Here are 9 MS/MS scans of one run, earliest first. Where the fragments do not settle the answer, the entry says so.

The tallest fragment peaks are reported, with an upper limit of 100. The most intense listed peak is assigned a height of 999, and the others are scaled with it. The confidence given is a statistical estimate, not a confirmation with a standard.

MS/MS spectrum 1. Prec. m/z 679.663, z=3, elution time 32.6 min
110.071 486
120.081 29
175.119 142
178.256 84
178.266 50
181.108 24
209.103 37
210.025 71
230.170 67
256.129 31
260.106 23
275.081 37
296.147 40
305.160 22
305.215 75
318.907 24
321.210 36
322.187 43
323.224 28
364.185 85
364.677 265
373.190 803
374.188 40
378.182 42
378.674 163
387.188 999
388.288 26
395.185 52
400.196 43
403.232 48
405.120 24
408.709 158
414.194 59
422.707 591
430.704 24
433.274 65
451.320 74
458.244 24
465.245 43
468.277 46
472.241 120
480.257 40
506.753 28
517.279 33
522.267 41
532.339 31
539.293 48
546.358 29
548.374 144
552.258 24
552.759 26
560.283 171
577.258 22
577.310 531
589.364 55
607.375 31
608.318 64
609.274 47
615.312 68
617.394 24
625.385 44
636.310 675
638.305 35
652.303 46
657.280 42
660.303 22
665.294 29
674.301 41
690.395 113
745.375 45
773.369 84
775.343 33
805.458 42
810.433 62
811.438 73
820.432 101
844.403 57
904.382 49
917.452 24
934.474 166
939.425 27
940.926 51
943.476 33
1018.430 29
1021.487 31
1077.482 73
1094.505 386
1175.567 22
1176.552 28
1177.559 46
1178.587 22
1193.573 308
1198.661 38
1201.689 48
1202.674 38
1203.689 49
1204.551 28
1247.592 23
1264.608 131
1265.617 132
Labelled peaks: none
Candidates: not identified
Precursor neutral mass: 2035.967 Da

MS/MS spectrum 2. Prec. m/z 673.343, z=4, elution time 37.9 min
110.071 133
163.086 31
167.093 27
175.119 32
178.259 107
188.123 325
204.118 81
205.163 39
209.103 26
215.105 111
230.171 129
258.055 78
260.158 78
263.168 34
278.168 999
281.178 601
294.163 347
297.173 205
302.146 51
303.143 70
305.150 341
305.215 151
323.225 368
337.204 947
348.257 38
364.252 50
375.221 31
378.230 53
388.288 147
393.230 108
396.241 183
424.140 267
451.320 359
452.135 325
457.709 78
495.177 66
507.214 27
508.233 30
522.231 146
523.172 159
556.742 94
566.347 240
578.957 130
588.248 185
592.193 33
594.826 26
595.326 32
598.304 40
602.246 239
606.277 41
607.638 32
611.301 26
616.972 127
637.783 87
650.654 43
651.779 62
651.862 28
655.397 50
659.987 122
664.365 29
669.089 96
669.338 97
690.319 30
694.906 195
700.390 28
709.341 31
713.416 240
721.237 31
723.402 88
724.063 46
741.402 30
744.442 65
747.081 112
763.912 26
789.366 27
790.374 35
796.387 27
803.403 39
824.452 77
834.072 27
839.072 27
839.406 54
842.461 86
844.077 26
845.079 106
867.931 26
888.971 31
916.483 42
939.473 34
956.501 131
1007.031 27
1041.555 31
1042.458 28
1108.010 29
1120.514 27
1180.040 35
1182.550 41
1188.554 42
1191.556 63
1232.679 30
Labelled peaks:
| m/z | ion |
|---|---|
| 451.32 | y1 |
| 566.35 | y2 |
| 713.42 | y3 |
| 842.46 | y4 |
| 956.50 | y5 |
| 694.91 | y6^2 |
| 744.44 | y7^2 |
| 824.45 | y8^2 |
| 888.97 | y9^2 |
| 457.71 | b6^2 |
| 522.23 | b7^2 |
| 602.25 | b8^2 |
| 651.78 | b9^2 |
| 867.93 | b10^2 |
| 578.96 | b10^3 |
| 616.97 | b11^3 |
| 659.99 | b12^3 |
| 1120.51 | b14^2 |
| 939.47 | y5-NH3 |
| 669.09 | precursor-NH3^4 |
| 110.07 | H immonium |
| 305.22 | tag ion |
| 669.34 | precursor-NH3^4 isotope |
Candidates:
* (tmtpro)-C(cam)N(-nh3)GHASEC(cam)VK(tmtpro)NEFDK(tmtpro) [likely]
Precursor neutral mass: 2689.343 Da

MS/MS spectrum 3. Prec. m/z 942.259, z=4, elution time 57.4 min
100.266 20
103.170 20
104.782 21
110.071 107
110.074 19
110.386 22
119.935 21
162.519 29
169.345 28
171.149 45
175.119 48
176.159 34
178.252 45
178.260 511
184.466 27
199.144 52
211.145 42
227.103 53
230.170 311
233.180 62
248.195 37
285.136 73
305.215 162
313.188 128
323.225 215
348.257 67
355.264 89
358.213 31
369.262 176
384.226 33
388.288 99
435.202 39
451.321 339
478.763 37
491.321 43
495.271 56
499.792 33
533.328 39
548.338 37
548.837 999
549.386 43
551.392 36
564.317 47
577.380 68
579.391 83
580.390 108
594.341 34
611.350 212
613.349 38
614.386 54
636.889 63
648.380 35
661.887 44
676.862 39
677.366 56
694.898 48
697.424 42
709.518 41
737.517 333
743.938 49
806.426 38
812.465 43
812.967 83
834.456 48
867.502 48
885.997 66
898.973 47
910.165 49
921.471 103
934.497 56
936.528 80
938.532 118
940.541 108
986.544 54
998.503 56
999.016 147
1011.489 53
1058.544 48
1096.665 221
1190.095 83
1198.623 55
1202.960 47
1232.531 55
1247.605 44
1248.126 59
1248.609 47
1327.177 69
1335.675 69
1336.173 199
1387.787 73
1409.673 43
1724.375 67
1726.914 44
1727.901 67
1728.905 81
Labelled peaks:
| m/z | ion |
|---|---|
| 451.32 | y1 |
| 1335.68 | y18^2 |
| 737.52 | b1 |
| 369.26 | b1^2 |
| 491.32 | b3^2 |
| 1096.67 | b4 |
| 548.84 | b4^2 |
| 661.89 | b6^2 |
| 834.46 | b9^2 |
| 898.97 | b10^2 |
| 934.50 | b11^2 |
| 999.02 | b12^2 |
| 1248.13 | b16^2 |
| 1327.18 | y18-NH3^2 |
| 709.52 | a1 |
| 110.07 | H immonium |
| 305.22 | tag ion |
| 1336.17 | y18^2 isotope |
Candidates:
* (tmtpro)-K(tmtpro)PFDPEN(deam)TEEAEFHVDK(tmtpro)STTVK(tmtpro) [likely]
Precursor neutral mass: 3765.007 Da

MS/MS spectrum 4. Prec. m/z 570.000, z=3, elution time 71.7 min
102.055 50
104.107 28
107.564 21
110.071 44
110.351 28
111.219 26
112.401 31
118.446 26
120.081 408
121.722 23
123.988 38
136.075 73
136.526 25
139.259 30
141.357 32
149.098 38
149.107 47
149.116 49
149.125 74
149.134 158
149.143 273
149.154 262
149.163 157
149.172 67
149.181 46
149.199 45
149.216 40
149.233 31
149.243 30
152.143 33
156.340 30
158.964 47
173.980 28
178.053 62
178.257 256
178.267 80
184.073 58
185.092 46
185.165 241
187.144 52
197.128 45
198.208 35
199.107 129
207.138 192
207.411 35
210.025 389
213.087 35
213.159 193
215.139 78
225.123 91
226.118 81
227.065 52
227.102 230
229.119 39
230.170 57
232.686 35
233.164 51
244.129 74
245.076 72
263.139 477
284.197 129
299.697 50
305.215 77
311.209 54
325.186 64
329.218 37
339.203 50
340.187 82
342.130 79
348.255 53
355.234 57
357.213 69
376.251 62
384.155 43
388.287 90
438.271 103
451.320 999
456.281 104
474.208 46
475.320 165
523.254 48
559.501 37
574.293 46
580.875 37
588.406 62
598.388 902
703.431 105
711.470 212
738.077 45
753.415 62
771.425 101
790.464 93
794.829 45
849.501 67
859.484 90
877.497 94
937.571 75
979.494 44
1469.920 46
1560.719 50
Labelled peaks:
| m/z | ion |
|---|---|
| 451.32 | y1 |
| 598.39 | y2 |
| 299.70 | y2^2 |
| 711.47 | y3 |
| 937.57 | y5 |
| 213.16 | b2 |
| 284.20 | b3 |
| 355.23 | b4 |
| 456.28 | b5 |
| 771.43 | b8 |
| 438.27 | b5-H2O |
| 753.42 | b8-H2O |
| 185.17 | a2 |
| 226.12 | internal-AAT-H2O |
| 244.13 | internal-AAT |
| 340.19 | internal-PEL |
| 342.13 | internal-DPE |
| 357.21 | internal-AATL |
| 102.06 | E immonium |
| 120.08 | F immonium |
| 305.22 | tag ion |
Candidates:
* IVAATLSDPELFK(tmtpro) [confident]
Protein's organism: Mus musculus | Precursor neutral mass: 1706.978 Da | Order not shown by the fragments: I1-V2, L6-D8, P9-E10

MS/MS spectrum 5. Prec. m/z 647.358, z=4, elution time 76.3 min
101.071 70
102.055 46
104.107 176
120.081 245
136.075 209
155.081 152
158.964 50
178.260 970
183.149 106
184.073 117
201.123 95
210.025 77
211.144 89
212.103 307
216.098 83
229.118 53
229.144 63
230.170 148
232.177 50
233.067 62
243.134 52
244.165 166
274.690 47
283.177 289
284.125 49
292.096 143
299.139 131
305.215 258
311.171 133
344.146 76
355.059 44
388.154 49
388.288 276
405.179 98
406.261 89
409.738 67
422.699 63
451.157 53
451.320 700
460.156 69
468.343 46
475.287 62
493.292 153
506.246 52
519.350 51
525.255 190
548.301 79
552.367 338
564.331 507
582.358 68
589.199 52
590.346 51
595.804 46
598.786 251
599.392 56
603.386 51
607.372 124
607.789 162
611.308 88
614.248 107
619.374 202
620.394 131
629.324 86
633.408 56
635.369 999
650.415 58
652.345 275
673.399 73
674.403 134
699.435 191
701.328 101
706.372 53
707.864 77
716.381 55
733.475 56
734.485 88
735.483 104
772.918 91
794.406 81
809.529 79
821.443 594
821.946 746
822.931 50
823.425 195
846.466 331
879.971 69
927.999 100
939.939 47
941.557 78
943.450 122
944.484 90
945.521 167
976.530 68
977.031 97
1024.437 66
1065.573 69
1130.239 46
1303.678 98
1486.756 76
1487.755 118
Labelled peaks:
| m/z | ion |
|---|---|
| 451.32 | y1 |
| 552.37 | y2 |
| 699.44 | y3 |
| 941.56 | y5 |
| 1303.68 | y8 |
| 652.35 | y8^2 |
| 716.38 | y9^2 |
| 772.92 | y10^2 |
| 821.44 | y11^2 |
| 928.00 | y14^2 |
| 976.53 | y15^2 |
| 406.26 | b1 |
| 493.29 | b2 |
| 564.33 | b3 |
| 635.37 | b4 |
| 846.47 | b7 |
| 945.52 | b8 |
| 707.86 | y9-NH3^2 |
| 475.29 | b2-H2O |
| 607.37 | a4 |
| 212.10 | internal-PGG |
| 311.17 | internal-PGGV |
| 101.07 | Q immonium |
| 102.06 | E immonium |
| 120.08 | F immonium |
| 305.22 | tag ion |
| 821.95 | y11^2 isotope |
| 977.03 | y15^2 isotope |
Candidates:
* (tmtpro)-TSAAPGGVPLQPQDLEFTK(tmtpro) and a sodium ion in place of a proton (+21.982 Da), position not fixed by the fragments [probable]
Protein's organism: Mus musculus | Precursor neutral mass: 2585.403 Da

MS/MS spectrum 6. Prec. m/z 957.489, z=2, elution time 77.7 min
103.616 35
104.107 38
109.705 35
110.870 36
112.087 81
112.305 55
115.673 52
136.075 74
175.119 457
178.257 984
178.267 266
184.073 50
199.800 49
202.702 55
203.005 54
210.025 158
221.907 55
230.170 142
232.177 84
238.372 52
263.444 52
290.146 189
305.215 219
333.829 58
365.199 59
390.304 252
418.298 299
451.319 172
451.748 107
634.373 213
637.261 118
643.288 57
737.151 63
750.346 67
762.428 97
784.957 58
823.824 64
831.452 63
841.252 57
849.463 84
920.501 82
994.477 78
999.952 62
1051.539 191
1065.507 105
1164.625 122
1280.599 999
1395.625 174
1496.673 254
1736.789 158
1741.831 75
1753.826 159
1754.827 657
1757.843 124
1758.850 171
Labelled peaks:
| m/z | ion |
|---|---|
| 175.12 | y1 |
| 290.15 | y2 |
| 637.26 | y5 |
| 750.35 | y6 |
| 994.48 | y8 |
| 1065.51 | y9 |
| 1280.60 | y12 |
| 1395.63 | y13 |
| 1496.67 | y14 |
| 418.30 | b1 |
| 634.37 | b3 |
| 762.43 | b5 |
| 849.46 | b6 |
| 920.50 | b7 |
| 1051.54 | b8 |
| 1164.63 | b9 |
| 831.45 | b6-H2O |
| 390.30 | a1 |
| 112.09 | R-NH3 immonium |
| 305.22 | tag ion |
Candidates:
* (tmtpro)-LTDGASAMLIMSEDR [confident]
Protein's organism: Mus musculus | Precursor neutral mass: 1912.963 Da | Order not shown by the fragments: G4-A5, M11-E13

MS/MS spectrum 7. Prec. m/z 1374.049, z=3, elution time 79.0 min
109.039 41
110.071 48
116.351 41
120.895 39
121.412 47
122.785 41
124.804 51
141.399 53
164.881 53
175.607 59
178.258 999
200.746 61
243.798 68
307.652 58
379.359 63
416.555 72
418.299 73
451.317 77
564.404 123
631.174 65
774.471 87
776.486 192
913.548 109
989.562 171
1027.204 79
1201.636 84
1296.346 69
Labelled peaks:
| m/z | ion |
|---|---|
| 451.32 | y1 |
| 564.40 | y2 |
| 776.49 | y4 |
| 913.55 | y5 |
| 418.30 | b1 |
| 774.47 | b4 |
| 989.56 | b7 |
| 1201.64 | b9 |
| 110.07 | H immonium |
Candidates:
* (tmtpro)-LLQDSGAPDGTLNIIHGQHDAVNFIC(cam)DHPDIK(tmtpro) selected as M+1 [probable]
Protein's organism: Mus musculus | Precursor neutral mass: 4119.125 Da (M+1 peak) | Order not shown by the fragments: L2-D4, S5-A7, P8-D9, G10-D27, P29-D30

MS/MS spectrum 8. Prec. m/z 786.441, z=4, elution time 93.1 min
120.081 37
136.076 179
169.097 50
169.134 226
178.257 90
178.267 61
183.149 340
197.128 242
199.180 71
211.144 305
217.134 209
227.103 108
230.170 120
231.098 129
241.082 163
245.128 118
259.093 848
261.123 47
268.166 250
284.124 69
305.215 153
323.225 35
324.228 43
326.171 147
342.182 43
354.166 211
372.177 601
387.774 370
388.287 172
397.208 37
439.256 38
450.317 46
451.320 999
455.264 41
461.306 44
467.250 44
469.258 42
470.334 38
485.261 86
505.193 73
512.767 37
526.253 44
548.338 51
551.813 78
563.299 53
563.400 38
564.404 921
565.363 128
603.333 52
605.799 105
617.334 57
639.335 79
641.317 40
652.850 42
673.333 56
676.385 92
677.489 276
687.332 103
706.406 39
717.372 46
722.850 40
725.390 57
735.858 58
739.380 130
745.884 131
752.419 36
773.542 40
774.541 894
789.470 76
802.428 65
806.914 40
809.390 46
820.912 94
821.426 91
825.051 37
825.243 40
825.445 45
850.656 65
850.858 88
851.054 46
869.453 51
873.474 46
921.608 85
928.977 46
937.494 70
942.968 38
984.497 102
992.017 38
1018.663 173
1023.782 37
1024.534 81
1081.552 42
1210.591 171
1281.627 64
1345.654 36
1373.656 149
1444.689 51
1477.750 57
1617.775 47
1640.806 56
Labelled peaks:
| m/z | ion |
|---|---|
| 451.32 | y1 |
| 564.40 | y2 |
| 677.49 | y3 |
| 774.54 | y4 |
| 387.77 | y4^2 |
| 921.61 | y5 |
| 461.31 | y5^2 |
| 1018.66 | y6 |
| 259.09 | b2 |
| 372.18 | b3 |
| 485.26 | b4 |
| 752.42 | b7 |
| 241.08 | b2-H2O |
| 354.17 | b3-H2O |
| 467.25 | b4-H2O |
| 231.10 | a2 |
| 169.10 | internal-AP |
| 169.13 | internal-PV-CO |
| 183.15 | internal-IP-CO |
| 197.13 | internal-PV |
| 211.14 | internal-IP |
| 217.13 | internal-PF-CO |
| 227.10 | internal-PE |
| 245.13 | internal-PF |
| 261.12 | internal-YP |
| 268.17 | internal-PVA |
| 324.23 | internal-IIP |
| 342.18 | internal-PFP |
| 397.21 | internal-VAPE |
| 455.26 | internal-PFPL |
| 505.19 | internal-PEYD |
| 548.34 | internal-DK(tmtpro) |
| 706.41 | internal-K(tmtpro)SGE |
| 937.49 | internal-PEYDK(tmtpro) |
| 1024.53 | internal-PEYDK(tmtpro)S |
| 120.08 | F immonium |
| 136.08 | Y immonium |
| 305.22 | tag ion |
Candidates:
* EEIIPVAPEYDK(tmtpro)SGEYPFPLIK(tmtpro) [probable]
Protein's organism: Mus musculus | Precursor neutral mass: 3141.735 Da | Order not shown by the fragments: P5-A7, P8-Y16

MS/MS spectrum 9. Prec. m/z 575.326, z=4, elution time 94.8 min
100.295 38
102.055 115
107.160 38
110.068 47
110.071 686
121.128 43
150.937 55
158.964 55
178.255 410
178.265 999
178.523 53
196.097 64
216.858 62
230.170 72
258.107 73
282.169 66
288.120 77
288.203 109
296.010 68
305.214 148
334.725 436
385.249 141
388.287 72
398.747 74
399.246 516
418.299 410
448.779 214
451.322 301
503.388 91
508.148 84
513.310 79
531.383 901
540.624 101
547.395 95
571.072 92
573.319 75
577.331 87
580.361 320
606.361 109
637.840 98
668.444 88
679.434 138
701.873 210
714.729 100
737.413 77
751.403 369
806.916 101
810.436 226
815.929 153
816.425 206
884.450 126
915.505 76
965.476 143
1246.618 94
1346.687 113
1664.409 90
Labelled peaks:
| m/z | ion |
|---|---|
| 451.32 | y1 |
| 580.36 | y2 |
| 679.43 | y3 |
| 573.32 | y7^2 |
| 637.84 | y8^2 |
| 701.87 | y9^2 |
| 751.40 | y10^2 |
| 815.93 | y11^2 |
| 884.45 | y12^2 |
| 418.30 | b1 |
| 531.38 | b2 |
| 668.44 | b3 |
| 334.73 | b3^2 |
| 399.25 | b4^2 |
| 448.78 | b5^2 |
| 577.33 | b7^2 |
| 810.44 | b11^2 |
| 282.17 | y2-NH3^2 |
| 806.92 | y11-H2O^2 |
| 503.39 | a2 |
| 571.07 | precursor-NH3^4 |
| 258.11 | internal-QE |
| 102.06 | E immonium |
| 110.07 | H immonium |
| 305.21 | tag ion |
| 816.43 | y11^2 isotope |
Candidates:
* (tmtpro)-LLHEVQELTTEVEK(tmtpro) + a sodium ion in place of a proton (+21.982 Da) (site open) [probable]
Protein's organism: Mus musculus | Precursor neutral mass: 2297.275 Da

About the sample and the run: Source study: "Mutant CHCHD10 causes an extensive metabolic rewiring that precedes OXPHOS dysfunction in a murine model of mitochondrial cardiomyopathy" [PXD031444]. Species sampled: Mus musculus. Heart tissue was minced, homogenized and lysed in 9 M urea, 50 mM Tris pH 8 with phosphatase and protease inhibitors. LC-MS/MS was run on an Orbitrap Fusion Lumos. Experimental condition: material: heart. Protease: trypsin. For these measurements the instrument was Orbitrap Fusion Lumos and fragmentation was done by HCD.